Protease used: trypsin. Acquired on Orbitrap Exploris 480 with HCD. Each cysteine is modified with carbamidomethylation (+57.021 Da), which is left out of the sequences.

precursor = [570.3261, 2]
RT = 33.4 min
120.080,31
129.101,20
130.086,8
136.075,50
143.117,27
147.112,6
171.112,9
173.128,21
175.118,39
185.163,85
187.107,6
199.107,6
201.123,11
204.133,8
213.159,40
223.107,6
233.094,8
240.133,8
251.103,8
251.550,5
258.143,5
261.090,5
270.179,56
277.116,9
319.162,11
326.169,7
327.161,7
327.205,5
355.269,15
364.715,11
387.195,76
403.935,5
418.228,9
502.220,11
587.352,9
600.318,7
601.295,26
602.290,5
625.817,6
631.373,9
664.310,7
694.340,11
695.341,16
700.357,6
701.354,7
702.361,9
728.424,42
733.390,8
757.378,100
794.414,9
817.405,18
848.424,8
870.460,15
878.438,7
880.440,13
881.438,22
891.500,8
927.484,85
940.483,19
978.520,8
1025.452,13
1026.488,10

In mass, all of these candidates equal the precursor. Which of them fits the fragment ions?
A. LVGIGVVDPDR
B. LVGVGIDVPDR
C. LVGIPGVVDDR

The answer is A.

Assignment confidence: 99%
Assignments: int GI-CO = 143.117; int GI = 171.112; y1+ = 175.118; a2+ = 185.163; b2+ = 213.159; b3+ = 270.179; y3+ = 387.195; y4+ = 502.220; y5+ = 601.295; y6+ = 700.357; y7+ = 757.378; y8+ = 870.460; y9+ = 927.484